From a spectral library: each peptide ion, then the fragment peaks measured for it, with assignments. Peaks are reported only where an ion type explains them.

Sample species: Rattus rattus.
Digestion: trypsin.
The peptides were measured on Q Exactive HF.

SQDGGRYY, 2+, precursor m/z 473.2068
84.0451 = 12.1 <imm Q-17>
88.0402 = 2.7 <imm D>
101.0712 = 2.4 <imm Q>
112.0872 = 10.2 <imm R-17>
136.0757 = 38.2 <imm Y>
182.0809 = 15.1 <y1>
188.1034 = 4.8 <a2>
198.0872 = 7.6 <b2-18>
199.0712 = 19.7 <b2-17>
216.0980 = 42.8 <b2>
230.0770 = 3.7 <int(DGG)>
271.1511 = 13.3 <int(GGR)>
314.0984 = 4.9 <b3-17>
331.1243 = 2.8 <b3>
345.1431 = 13.9 <y2>
386.1777 = 17.4 <int(DGGR)>
420.6864 = 12.7 <y7-18^2+>
434.2122 = 3.5 <int(GGRY)>
484.2191 = 6.7 <y3-17>
501.2465 = 3.1 <y3>
558.2676 = 12.9 <y4>
601.2715 = 2.2 <b6>
615.2888 = 100.0 <y5>
712.2987 = 4.7 <y6-18>
713.2900 = 4.7 <y6-17>
730.3141 = 91.4 <y6>
841.3494 = 29.0 <y7-17>
Posterior probability: 0.99

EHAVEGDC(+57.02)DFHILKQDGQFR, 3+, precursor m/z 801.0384
171.1125 = 7.7 <int(AV)>
175.1185 = 15.8 <y1>
181.1085 = 5.5 <int(HA-28)>
187.0715 = 8.1 <int(EG)>
209.1030 = 8.1 <int(HA)>
223.1551 = 8.0 <int(HI-28)>
239.1140 = 7.1 <a2>
249.0983 = 100.0 <b2-18>
251.1503 = 9.3 <int(HI)>
267.1090 = 92.8 <b2>
276.0650 = 6.1 <int(DC(+57.02))>
285.1342 = 14.3 <int(FH)>
305.1591 = 7.5 <y2-17>
320.1350 = 47.5 <b3-18>
338.1454 = 63.5 <b3>
357.1744 = 5.9 <int(AVEG)>
419.2051 = 6.1 <b4-18>
437.2169 = 10.0 <b4>
507.2671 = 77.3 <y4>
548.2472 = 5.7 <b5-18>
566.2543 = 9.0 <b5>
621.3425 = 8.7 <y10^2+>
622.2937 = 12.5 <y5>
694.8791 = 13.4 <y11^2+>
733.3230 = 8.5 <y6-17>
750.3530 = 25.8 <y6>
878.4500 = 32.1 <y7>
909.4362 = 6.2 <y15-18^2+>
918.4305 = 7.7 <y15^2+>
982.9534 = 6.2 <y16^2+>
991.5327 = 70.5 <y8>
1032.4767 = 8.0 <y17^2+>
1068.0133 = 10.8 <y18^2+>
1104.6189 = 32.4 <y9>
1241.6753 = 20.0 <y10>
1388.7449 = 7.0 <y11>
Posterior probability: 0.99

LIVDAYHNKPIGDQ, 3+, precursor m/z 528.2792
110.0717 = 56.6 <imm H>
130.0499 = 39.0 <y1-17>
136.0758 = 33.7 <imm Y>
147.0764 = 52.9 <y1>
173.0552 = 3.8 <int(GD)>
183.1489 = 22.2 <int(PI-28)>
187.1072 = 11.5 <int(VD-28)>
199.1804 = 100.0 <a2>
211.1436 = 10.6 <int(PI)>
215.1025 = 43.1 <int(VD)>
227.1752 = 19.5 <b2>
243.1448 = 7.4 <int(NK)>
252.1085 = 23.1 <int(HN)>
262.1032 = 15.4 <y2>
268.1654 = 5.3 <int(PIG)>
273.1323 = 4.6 <int(YH-28)>
286.1399 = 25.8 <int(VDA)>
301.1298 = 11.2 <int(YH)>
319.1241 = 8.4 <y3>
328.1859 = 7.6 <int(IVD)>
372.1664 = 9.1 <int(AYH)>
380.2046 = 12.9 <int(HNK)>
383.1942 = 13.3 <int(PIGD)>
432.2082 = 4.4 <y4>
454.7345 = 9.8 <y8^2+>
571.7895 = 4.8 <y10^2+>
657.3557 = 7.2 <y6>
771.4016 = 8.8 <y7>
908.4637 = 7.9 <y8>
Posterior probability: 0.99

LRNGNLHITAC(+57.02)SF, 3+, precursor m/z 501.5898
110.0716 = 70.8 <imm H>
120.0810 = 100.0 <imm F>
127.0864 = 3.1 <b2-17^2+>
133.0429 = 7.2 <imm C(cam)>
166.0863 = 39.9 <y1>
187.1425 = 4.0 <int(IT-28)>
197.1287 = 6.9 <int(IT-18)>
215.1395 = 5.9 <int(IT)>
223.1568 = 3.0 <int(LH-28)>
235.1064 = 3.2 <y2-18>
251.1496 = 3.0 <int(LH)>
253.1183 = 10.6 <y2>
403.2252 = 48.3 <b7^2+>
459.7663 = 9.0 <b8^2+>
510.2890 = 7.2 <b9^2+>
536.8060 = 3.2 <b10-18^2+>
545.8100 = 5.4 <b10^2+>
555.2966 = 8.2 <b5>
668.3826 = 33.0 <b6>
777.4495 = 3.7 <a7>
805.4451 = 13.9 <b7>
Posterior probability: 0.99